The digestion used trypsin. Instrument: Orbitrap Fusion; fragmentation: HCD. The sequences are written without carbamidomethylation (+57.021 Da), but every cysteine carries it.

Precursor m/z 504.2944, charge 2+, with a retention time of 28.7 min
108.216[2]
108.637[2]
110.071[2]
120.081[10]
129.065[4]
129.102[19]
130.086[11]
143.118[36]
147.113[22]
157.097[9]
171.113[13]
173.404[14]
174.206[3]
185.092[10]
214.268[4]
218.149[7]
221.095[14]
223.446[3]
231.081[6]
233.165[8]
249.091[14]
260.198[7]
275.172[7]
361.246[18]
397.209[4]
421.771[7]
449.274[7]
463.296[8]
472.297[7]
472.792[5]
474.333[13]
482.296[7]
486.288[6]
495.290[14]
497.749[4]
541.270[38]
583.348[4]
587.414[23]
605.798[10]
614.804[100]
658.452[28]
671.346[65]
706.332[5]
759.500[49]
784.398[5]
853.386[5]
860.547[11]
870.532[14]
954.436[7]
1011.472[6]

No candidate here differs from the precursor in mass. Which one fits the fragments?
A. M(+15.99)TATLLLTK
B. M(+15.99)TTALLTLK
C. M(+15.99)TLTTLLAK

The answer is B. Matched b and y ions per candidate: 7 for A, 9 for B and 5 for C.

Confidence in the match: 0.99
Annotation:
* 129.10 = y1-18
* 130.09 = y1-17
* 147.11 = y1
* 185.09 = b2-64
* 221.10 = a2
* 231.08 = b2-18
* 249.09 = b2
* 260.20 = y2
* 361.25 = y3
* 421.77 = y8-18^2
* 472.30 = parent-64^2
* 474.33 = y4
* 495.29 = parent-18^2
* 583.35 = b6-64
* 587.41 = y5
* 658.45 = y6
* 759.50 = y7
* 860.55 = y8